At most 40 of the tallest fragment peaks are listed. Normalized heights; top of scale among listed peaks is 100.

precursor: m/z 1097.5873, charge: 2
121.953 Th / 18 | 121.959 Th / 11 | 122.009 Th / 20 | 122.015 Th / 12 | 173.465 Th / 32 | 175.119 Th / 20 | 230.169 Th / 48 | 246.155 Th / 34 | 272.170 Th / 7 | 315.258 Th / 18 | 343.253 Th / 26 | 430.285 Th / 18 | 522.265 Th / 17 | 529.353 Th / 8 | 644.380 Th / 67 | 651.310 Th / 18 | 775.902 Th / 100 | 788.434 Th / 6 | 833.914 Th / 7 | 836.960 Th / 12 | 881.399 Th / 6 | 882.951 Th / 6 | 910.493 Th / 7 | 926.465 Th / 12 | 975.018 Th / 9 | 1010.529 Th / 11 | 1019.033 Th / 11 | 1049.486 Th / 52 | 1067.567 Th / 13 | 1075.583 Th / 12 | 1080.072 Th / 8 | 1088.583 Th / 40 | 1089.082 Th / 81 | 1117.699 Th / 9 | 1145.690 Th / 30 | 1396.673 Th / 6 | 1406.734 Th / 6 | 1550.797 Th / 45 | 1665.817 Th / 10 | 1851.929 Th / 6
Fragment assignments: 775.90 = y12++, 1089.08 = p-NH3++, 644.38 = b4, 1049.49 = y9, 230.17 = tag ion, 1550.80 = y12, 1088.58 = p-H2O++, 246.16 = y2, 1145.69 = b7, 343.25 = b1, 175.12 = y1, 430.29 = b2, 315.26 = a1, 651.31 = y5, 522.27 = y4, 926.47 = y15++, 836.96 = b12++, 1010.53 = b15++, 1665.82 = y13, 1117.70 = a7, 975.02 = b14++, 529.35 = b3, 910.49 = b13++, 788.43 = b6, 881.40 = y7, 1851.93 = y15, 1406.73 = y10, 882.95 = y14++
Suggested sequence: [+229.1629]-ISVDGSK[+229.1629]PATEEFEAR
Match confidence: confident
PTMs: a TMT 6/10/11-plex tag on the N-terminus and a TMT 6/10/11-plex tag on K7; Chemical formula: C90[13C]8H158N22[15N]2O32; Calculated mass: 2193.1683 Da; Explained intensity: 82%; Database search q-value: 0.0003; From protein: Probable endonuclease LCL3 (CTHT_0013430, G0S1F7); Protein positions: 380-395; Organism: Chaetomium thermophilum

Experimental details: The sample under study is from Thermochaetoides thermophila. Proteins were proteolysed with trypsin. Mass spectrometer: Q Exactive Plus. Fragmentation method: HCD.